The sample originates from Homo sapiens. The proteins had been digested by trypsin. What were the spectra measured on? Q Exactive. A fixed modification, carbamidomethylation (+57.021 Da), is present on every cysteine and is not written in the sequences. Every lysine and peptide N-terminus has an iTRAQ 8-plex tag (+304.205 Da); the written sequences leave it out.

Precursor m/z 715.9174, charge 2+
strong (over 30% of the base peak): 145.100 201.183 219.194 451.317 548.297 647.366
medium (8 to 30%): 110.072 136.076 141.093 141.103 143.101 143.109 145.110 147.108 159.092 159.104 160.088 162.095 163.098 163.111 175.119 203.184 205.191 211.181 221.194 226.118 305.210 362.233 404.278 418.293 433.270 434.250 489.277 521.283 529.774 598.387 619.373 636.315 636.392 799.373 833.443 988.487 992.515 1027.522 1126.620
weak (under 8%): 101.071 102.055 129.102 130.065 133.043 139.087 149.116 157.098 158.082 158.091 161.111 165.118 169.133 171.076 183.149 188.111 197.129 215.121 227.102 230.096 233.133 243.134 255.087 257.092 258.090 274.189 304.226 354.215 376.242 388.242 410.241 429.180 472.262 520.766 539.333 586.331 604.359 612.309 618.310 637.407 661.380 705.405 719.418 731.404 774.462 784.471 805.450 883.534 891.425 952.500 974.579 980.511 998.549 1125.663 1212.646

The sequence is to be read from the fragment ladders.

Precursor m/z 715.9174 at 2+ works out to 1429.820 Da neutral mass.

y series, reading in from the C-terminus, initial value water plus a proton (19.018):
y1 451.317: +432.299 = K(+304.21)
y2 598.387: +147.070 = F
y3 784.471: +186.084 = W
y4 883.534: +99.063 = V
Beyond the last y ion, up to the whole peptide (MH+): 547.29 = a gap consistent with D + Q, or E + N, or G + W, after taking off the terminal +304.21

Reading from the N-terminal end, the b series starts at a proton (1.007):
b1 362.233: +361.226 = G with the terminal +304.21
b2 433.270: +71.037 = A
b3 548.297: +115.027 = D
b4 647.366: +99.069 = V
b5 833.443: +186.077 = W
b6 980.511: +147.068 = F
Between the last b ion and the whole peptide (MH+ - H2O): 432.31 = K(+304.21)

Match: GADVWFK, calculated mass 1429.818 Da.

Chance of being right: 99%
Peak annotations: 451.317 is y1 | 598.387 is y2 | 784.471 is y3 | 883.534 is y4 | 362.233 is b1 | 433.270 is b2 | 548.297 is b3 | 647.366 is b4 | 833.443 is b5 | 980.511 is b6 | 619.373 is a4 | 805.450 is a5 | 159.092 is imm. W | 305.210 is intact tag
Probable co-eluting peptide: TDDYLDQPCLETVNR [z=3] - 175.119 is y1 | 489.277 is y4 | 521.283 is b2 | 636.315 is b3 | 731.404 is y6 | 799.373 is b4 | 988.487 is y8